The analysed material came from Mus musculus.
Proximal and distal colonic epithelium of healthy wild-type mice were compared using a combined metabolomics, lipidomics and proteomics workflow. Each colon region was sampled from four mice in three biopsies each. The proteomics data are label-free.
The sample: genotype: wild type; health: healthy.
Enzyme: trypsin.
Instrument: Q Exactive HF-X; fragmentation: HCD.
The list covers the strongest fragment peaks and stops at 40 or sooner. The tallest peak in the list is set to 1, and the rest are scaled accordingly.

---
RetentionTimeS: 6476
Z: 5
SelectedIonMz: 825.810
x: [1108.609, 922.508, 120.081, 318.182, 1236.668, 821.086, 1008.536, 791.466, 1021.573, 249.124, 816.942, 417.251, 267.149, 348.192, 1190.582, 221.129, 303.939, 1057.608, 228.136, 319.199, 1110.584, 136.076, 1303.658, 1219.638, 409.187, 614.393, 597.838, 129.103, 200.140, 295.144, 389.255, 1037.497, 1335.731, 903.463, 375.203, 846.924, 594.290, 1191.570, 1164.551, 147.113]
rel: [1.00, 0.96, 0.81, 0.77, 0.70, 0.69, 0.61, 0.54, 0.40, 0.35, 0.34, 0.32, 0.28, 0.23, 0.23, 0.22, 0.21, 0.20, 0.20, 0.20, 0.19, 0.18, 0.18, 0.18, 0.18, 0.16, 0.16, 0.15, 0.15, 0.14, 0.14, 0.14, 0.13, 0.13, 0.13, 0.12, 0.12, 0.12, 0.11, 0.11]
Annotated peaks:
147.11 y1
295.14 b2
409.19 b3
129.10 y1-H2O
267.15 a2
120.08 immonium F
136.08 immonium Y
Best hit: FFNILTTNTDGKTEFISSMEGFKYPVYAVQWHPEK
Confidence: 60%
Close rivals: another sequence or form (confidence 40%)
Observed mass: 4124.014 Da